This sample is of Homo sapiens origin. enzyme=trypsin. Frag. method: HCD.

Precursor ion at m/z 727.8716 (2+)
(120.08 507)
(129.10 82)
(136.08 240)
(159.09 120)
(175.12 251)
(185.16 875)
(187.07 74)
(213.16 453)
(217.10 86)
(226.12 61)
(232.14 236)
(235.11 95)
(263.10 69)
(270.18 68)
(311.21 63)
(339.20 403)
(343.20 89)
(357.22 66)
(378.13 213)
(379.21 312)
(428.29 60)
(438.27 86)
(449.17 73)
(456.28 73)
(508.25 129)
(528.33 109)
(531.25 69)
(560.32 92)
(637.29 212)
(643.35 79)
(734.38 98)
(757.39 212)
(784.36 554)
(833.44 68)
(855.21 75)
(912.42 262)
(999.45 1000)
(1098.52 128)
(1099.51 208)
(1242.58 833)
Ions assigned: immonium F at 120.08, y(1) at 175.12, a(2) at 185.16, b(2) at 213.16, y(2) at 232.14, b(3) at 270.18, b(4)-H2O at 339.20, b(4) at 357.22, y(3) at 379.21, a(5) at 428.29, b(5)-H2O at 438.27, b(5) at 456.28, y(4) at 508.25, y(5) at 637.29, y(6) at 784.36, y(7) at 912.42, y(8) at 999.45, y(9) at 1098.52, y(11) at 1242.58
Top candidate: VLGSVSQFEEFGR
Confidence: 90%
Runners-up: none
PTMs: none
Monoisotopic mass: 1453.7201 Da
Precursor error: +5.8 ppm
Explained intensity: 74%
Bonds covered: 11 of 12
Species: Homo sapiens
Order not fixed by the main ion series: V1-L2